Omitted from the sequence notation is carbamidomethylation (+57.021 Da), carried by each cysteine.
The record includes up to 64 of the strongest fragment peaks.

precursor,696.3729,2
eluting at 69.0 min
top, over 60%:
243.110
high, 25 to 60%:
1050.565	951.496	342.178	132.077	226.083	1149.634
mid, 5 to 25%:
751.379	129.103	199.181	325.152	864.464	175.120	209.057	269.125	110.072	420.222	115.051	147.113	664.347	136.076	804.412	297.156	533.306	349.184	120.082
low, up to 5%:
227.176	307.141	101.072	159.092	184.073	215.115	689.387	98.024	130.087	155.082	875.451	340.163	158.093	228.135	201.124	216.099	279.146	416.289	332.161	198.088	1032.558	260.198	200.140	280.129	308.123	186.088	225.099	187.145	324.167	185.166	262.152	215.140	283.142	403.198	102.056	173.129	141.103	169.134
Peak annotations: 175.120 y1 +R, 262.152 y2 +S, 349.184 y3 +S, 420.222 y4 +A, 533.306 y5 +L, 664.347 y6 +M, 751.379 y7 +S, 864.464 y8 +L, 951.496 y9 +S, 1050.565 y10 +V, 1149.634 y11 +V, 243.110 b2 +NQ, 342.178 b3 +V, 158.093 y1-NH3, 332.161 y3-NH3, 403.198 y4-NH3, 1032.558 y10-H2O, 225.099 b2-H2O, 226.083 b2-NH3, 324.167 b3-H2O, 325.152 b3-NH3, 215.115 a2, 173.129 internal SL-CO, 200.140 internal QV-CO, 201.124 internal SL, 228.135 internal QV, 101.072 immonium Q
Top hit: NQVVSLSMLASSR, 0.99
PTMs: none; Formula: C57H102N18O20S; Precursor mass error: +5.3 ppm; Share of listed intensity explained: 65%; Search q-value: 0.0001; From protein: ATP synthase subunit b (atpF, A0A2C9CAF7); Protein positions: 129-141; Measured neutral mass: 1390.731 Da; Order not shown by the fragments: N1-Q2

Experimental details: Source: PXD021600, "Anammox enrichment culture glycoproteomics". Organisms in this study: Candidatus Kuenenia stuttgartensis and Candidatus Brocadia sapporoensis. Experimental condition: material: enrichment culture biomass. Proteolysis: trypsin. Run on Q Exactive, fragmented with HCD.